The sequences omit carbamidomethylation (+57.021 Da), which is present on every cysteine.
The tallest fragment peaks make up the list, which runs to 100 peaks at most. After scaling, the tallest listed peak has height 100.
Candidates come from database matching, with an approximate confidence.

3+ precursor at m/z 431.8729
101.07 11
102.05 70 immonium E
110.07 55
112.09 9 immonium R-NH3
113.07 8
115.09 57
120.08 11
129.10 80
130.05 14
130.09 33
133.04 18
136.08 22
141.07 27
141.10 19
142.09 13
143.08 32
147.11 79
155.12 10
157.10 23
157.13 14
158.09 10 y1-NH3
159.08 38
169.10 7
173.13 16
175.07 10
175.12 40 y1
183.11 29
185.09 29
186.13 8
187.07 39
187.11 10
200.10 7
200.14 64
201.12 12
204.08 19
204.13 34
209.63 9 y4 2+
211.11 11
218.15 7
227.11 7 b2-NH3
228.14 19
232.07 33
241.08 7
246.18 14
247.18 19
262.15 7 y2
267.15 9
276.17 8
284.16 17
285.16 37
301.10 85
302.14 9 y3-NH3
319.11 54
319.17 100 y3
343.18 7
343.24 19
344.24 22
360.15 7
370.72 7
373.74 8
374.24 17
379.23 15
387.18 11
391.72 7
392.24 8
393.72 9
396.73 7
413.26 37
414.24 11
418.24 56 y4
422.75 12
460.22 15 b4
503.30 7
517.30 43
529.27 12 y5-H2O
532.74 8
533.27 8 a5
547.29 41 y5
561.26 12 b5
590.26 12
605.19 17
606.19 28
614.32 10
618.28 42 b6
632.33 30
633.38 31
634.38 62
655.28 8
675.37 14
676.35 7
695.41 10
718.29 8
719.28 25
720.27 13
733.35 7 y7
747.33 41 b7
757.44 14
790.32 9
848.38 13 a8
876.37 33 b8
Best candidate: SRSETGEEVGSR
Confidence in the match: 0.99
Modified residues: none | Molecular formula: C49H84N18O23 | Mass error: +0.9 ppm | Cleavages seen: 8 of 11 | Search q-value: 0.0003 | Protein match: Zona pellucida sperm-binding protein 2 (ZP2, Q05996) | Species: Homo sapiens | Neutral mass: 1292.597 Da | Order not shown by the fragments: S1-E4

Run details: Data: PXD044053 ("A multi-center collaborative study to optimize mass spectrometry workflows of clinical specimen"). Origin (species): Homo sapiens. The enzyme used for digestion was trypsin. Frag. method: HCD.